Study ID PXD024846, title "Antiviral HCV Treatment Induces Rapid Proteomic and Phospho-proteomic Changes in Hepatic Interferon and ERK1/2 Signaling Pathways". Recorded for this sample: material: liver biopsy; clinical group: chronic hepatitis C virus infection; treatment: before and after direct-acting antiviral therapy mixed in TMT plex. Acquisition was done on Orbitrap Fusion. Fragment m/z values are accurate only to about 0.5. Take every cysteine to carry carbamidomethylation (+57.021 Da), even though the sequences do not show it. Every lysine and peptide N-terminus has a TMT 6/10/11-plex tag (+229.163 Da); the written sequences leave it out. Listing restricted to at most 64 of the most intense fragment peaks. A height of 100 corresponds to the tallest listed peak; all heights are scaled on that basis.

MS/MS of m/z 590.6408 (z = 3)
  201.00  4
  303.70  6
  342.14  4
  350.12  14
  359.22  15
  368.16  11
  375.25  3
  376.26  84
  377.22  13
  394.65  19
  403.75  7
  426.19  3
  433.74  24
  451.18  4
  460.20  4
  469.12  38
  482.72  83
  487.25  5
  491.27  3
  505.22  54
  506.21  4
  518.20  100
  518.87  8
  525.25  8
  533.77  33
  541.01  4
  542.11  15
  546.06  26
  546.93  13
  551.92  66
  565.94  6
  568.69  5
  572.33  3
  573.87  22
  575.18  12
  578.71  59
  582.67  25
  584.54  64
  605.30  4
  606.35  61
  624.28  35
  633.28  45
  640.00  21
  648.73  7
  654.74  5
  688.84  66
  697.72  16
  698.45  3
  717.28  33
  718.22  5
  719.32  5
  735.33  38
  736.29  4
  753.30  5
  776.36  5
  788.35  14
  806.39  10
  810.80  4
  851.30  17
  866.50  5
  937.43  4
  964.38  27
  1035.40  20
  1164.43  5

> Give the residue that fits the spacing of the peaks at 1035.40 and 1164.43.
Taking the difference yields 129.03, in agreement with glutamate (E), residue mass 129.04.

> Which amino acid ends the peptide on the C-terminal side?
That is lysine (K).

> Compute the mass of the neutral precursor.
1768.901 Da; that is (m/z − 1.00728) times 3.

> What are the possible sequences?
TAS[Phospho]APNLAETEK
ID confidence: probable, 95%

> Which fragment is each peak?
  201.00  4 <?>
  303.70  6 <y3++>
  342.14  4 <?>
  350.12  14 <?>
  359.22  15 <y1-NH3+>
  368.16  11 <y4++>
  375.25  3 <?>
  376.26  84 <y1+>
  377.22  13 <?>
  394.65  19 <?>
  403.75  7 <y5++>
  426.19  3 <b6++>
  433.74  24 <b7-H3PO4++>
  451.18  4 <y6-H2O++>
  460.20  4 <y6++>
  469.12  38 <b8-H3PO4++>
  482.72  83 <b7++>
  487.25  5 <y2-H2O+>
  491.27  3 <?>
  505.22  54 <y2+>
  506.21  4 <y2+ 13C>
  518.20  100 <b8++>
  518.87  8 <?>
  525.25  8 <?>
  533.77  33 <b9-H3PO4++>
  541.01  4 <?>
  542.11  15 <?>
  546.06  26 <?>
  546.93  13 <?>
  551.92  66 <?>
  565.94  6 <y8++>
  568.69  5 <?>
  572.33  3 <?>
  573.87  22 <b9-H2O++>
  575.18  12 <?>
  578.71  59 <?>
  582.67  25 <b9++>
  584.54  64 <?>
  605.30  4 <?>
  606.35  61 <y3+>
  624.28  35 <b10-H2O++>
  633.28  45 <b10++>
  640.00  21 <?>
  648.73  7 <b11-H3PO4++>
  654.74  5 <?>
  688.84  66 <b11-H2O++>
  697.72  16 <b11++>
  698.45  3 <?>
  717.28  33 <y4-H2O+>
  718.22  5 <y4-H2O+ 13C>
  719.32  5 <b5-H2O+>
  735.33  38 <y4+>
  736.29  4 <y4+ 13C>
  753.30  5 <b6-H3PO4+>
  776.36  5 <?>
  788.35  14 <y5-H2O+>
  806.39  10 <y5+>
  810.80  4 <?>
  851.30  17 <b6+>
  866.50  5 <b7-H3PO4+>
  937.43  4 <b8-H3PO4+>
  964.38  27 <b7+>
  1035.40  20 <b8+>
  1164.43  5 <b9+>